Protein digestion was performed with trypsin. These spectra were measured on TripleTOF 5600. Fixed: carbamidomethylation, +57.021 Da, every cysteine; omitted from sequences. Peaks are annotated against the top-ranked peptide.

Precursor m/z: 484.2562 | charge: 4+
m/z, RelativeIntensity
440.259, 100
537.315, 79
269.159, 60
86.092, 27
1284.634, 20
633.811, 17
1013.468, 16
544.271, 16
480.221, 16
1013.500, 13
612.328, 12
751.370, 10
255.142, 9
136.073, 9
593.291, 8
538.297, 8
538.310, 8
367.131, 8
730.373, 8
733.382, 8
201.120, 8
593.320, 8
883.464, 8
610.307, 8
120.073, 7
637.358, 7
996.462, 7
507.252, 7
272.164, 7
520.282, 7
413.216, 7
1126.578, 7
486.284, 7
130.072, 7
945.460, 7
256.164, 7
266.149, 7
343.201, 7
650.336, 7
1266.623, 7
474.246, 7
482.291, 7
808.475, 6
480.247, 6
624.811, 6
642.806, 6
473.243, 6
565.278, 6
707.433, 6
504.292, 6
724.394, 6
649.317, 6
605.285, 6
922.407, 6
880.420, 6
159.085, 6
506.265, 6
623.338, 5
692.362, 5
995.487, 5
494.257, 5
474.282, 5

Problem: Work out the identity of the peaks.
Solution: 440.259 (y4+), 537.315 (y5+), 269.159 (y5++), 707.433 (y7+), 808.475 (y8+), 367.131 (b3+), 480.221 (b4+), 650.336 (b6+), 751.370 (b7+), 1013.468 (b9+), 1284.634 (b12+), 642.806 (b12++), 255.142 (y2-NH3+), 520.282 (y5-NH3+), 880.420 (b8-H2O+), 1266.623 (b12-H2O+), 633.811 (b12-H2O++), 266.149 (internal PPA)

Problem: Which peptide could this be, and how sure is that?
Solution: DNHLLGTFDLTGIPPAPR, probability 0.99

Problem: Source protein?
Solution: Endoplasmic reticulum chaperone BiP (HSPA5, P11021), residues 475 to 492.